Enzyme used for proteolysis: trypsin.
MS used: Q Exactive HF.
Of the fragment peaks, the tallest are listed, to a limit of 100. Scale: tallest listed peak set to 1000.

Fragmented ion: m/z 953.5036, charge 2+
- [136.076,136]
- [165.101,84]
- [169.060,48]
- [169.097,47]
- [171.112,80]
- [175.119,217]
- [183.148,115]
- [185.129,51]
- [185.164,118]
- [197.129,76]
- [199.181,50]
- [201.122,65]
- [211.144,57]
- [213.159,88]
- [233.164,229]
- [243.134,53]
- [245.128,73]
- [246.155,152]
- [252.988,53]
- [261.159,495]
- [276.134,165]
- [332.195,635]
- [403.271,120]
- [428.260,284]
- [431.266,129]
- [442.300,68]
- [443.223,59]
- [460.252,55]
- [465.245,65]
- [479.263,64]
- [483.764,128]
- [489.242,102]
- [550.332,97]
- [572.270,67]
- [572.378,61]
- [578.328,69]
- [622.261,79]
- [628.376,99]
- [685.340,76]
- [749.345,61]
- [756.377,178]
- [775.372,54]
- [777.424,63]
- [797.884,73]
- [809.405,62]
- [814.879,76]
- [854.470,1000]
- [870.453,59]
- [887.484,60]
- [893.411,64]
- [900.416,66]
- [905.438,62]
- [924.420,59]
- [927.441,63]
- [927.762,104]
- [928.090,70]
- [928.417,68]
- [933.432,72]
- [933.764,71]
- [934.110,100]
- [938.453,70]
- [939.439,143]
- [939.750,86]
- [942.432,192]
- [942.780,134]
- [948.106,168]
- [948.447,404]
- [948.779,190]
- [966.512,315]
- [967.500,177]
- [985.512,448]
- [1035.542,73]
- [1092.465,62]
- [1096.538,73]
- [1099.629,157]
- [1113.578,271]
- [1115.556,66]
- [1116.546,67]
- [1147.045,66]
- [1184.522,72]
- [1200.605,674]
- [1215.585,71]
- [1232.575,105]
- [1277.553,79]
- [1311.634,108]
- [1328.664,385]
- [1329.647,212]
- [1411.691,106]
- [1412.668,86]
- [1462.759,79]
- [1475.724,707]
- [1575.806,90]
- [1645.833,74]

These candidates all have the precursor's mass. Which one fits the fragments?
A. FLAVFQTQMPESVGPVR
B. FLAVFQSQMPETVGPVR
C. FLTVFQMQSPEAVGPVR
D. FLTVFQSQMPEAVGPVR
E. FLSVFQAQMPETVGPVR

Choose B, FLAVFQSQMPETVGPVR. How many b and y ions does each candidate match? 10 for A, 14 for B, 4 for C, 4 for D and 8 for E.

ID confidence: good, 90%
Assignments: {"171.112": "AV internal", "175.119": "y1", "185.129": "LA internal", "197.129": "PV internal", "201.122": "TV internal", "233.164": "a2", "261.159": "b2", "276.134": "FQ internal", "332.195": "b3", "403.271": "a4", "428.260": "y4", "431.266": "b4", "578.328": "b5", "628.376": "y6", "854.470": "y8", "967.500": "y9-H2O", "985.512": "y9", "1096.538": "y10-NH3", "1113.578": "y10", "1200.605": "y11", "1311.634": "y12-NH3", "1328.664": "y12", "1475.724": "y13", "1645.833": "y15"}